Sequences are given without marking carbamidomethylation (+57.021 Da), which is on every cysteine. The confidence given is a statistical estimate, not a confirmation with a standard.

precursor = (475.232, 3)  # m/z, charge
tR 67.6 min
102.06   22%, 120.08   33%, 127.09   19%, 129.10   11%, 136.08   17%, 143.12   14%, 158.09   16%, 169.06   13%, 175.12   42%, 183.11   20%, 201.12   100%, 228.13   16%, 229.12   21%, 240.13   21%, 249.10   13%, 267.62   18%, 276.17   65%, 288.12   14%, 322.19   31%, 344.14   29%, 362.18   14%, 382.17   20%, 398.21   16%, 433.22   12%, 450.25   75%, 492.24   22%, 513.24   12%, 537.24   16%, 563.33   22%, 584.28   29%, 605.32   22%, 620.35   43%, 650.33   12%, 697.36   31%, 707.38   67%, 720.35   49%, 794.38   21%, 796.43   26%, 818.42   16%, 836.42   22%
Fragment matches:
102.06 a1
120.08 imm F
158.09 y1-NH3
169.06 b2-H2O
175.12 y1
322.19 y2
382.17 b4-H2O
433.22 y3-NH3
450.25 y3
563.33 y4
620.35 y5
707.38 y6
818.42 y7-H2O
836.42 y7
ID: EGVNSTESGLQFR
Est. probability: 0.99
Calculated monoisotopic mass: 1422.6739 Da | Intensity explained: 40% | Backbone bonds with an ion: 7 of 12 | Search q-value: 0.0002 | From protein: FKBP-type 22 kDa peptidyl-prolyl cis-trans isomerase (fklB, P0A9L3) | Organism: Escherichia coli | Residues the ladder does not order: E1-T6
Another precursor seems to contribute: LNADTLVIADHNK, charge 3, m/z 475.26; its peaks: b2 228.13, y3 398.21, y4 513.24, y5 584.28, y6 697.36, y7 796.43

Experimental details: Organisms in this study: Escherichia coli and Bacillus subtilis subsp. subtilis 6051-HGW. Sample details: strain: K12; material: cells; medium: M9 minimal medium with glucose; treatment: glucose-2-13C labeling; dose: 0% 13C2 glucose (natural abundance). Digestion of the proteins employed trypsin. Instrument: Q Exactive Plus; fragmentation: HCD.